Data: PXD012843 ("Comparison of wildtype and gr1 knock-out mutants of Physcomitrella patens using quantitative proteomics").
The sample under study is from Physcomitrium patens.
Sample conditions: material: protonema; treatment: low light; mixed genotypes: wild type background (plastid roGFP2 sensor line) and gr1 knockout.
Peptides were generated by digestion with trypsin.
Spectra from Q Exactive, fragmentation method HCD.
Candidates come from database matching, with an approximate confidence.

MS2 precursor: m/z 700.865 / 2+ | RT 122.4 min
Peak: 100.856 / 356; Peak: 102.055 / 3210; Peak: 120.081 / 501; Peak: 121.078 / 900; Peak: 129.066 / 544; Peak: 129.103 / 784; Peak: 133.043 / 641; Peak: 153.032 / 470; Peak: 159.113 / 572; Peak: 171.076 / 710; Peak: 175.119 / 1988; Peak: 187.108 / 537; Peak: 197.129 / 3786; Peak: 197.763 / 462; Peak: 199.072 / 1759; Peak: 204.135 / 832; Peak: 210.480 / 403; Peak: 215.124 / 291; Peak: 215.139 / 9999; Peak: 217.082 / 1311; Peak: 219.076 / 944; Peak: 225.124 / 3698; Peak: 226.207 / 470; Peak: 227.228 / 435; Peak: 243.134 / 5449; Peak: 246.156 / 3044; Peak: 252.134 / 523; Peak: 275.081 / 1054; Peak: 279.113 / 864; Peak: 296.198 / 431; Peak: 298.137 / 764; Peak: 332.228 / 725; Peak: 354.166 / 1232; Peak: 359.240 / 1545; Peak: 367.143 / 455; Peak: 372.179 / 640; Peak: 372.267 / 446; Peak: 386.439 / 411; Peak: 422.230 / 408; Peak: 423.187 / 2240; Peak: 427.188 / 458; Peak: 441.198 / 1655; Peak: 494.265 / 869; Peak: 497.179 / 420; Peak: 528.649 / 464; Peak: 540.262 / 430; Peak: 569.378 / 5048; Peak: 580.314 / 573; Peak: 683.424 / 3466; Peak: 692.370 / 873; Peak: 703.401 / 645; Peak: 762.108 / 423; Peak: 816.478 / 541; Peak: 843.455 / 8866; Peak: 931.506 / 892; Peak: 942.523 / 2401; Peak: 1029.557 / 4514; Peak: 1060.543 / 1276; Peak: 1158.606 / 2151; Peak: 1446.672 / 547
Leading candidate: ELESVC(+57.02)NPIIAR 0.99
Modified residues: carbamidomethylation on C6
Calculated monoisotopic mass: 1399.7129 Da
Matched intensity: 71%
Bonds covered: 9 of 11
Fragment assignments:
Peak: 100.856 / 356 (?); Peak: 102.055 / 3210 (a1); Peak: 120.081 / 501 (?); Peak: 121.078 / 900 (?); Peak: 129.066 / 544 (?); Peak: 129.103 / 784 (?); Peak: 133.043 / 641 (immonium C(cam)); Peak: 153.032 / 470 (?); Peak: 159.113 / 572 (internal-SV-CO); Peak: 171.076 / 710 (?); Peak: 175.119 / 1988 (y1); Peak: 187.108 / 537 (internal-SV); Peak: 197.129 / 3786 (?); Peak: 197.763 / 462 (?); Peak: 199.072 / 1759 (internal-ES-H2O); Peak: 204.135 / 832 (?); Peak: 210.480 / 403 (?); Peak: 215.124 / 291 (?); Peak: 215.139 / 9999 (a2); Peak: 217.082 / 1311 (internal-ES); Peak: 219.076 / 944 (?); Peak: 225.124 / 3698 (b2-H2O); Peak: 226.207 / 470 (?); Peak: 227.228 / 435 (?); Peak: 243.134 / 5449 (b2); Peak: 246.156 / 3044 (y2); Peak: 252.134 / 523 (?); Peak: 275.081 / 1054 (internal-C(+57.02)N); Peak: 279.113 / 864 (?); Peak: 296.198 / 431 (?); Peak: 298.137 / 764 (?); Peak: 332.228 / 725 (?); Peak: 354.166 / 1232 (b3-H2O); Peak: 359.240 / 1545 (y3); Peak: 367.143 / 455 (?); Peak: 372.179 / 640 (b3); Peak: 372.267 / 446 (?); Peak: 386.439 / 411 (?); Peak: 422.230 / 408 (y7++); Peak: 423.187 / 2240 (?); Peak: 427.188 / 458 (?); Peak: 441.198 / 1655 (b4-H2O); Peak: 494.265 / 869 (?); Peak: 497.179 / 420 (?); Peak: 528.649 / 464 (?); Peak: 540.262 / 430 (b5-H2O); Peak: 569.378 / 5048 (y5); Peak: 580.314 / 573 (?); Peak: 683.424 / 3466 (y6); Peak: 692.370 / 873 (?); Peak: 703.401 / 645 (?); Peak: 762.108 / 423 (?); Peak: 816.478 / 541 (?); Peak: 843.455 / 8866 (y7); Peak: 931.506 / 892 (?); Peak: 942.523 / 2401 (y8); Peak: 1029.557 / 4514 (y9); Peak: 1060.543 / 1276 (?); Peak: 1158.606 / 2151 (y10); Peak: 1446.672 / 547 (?)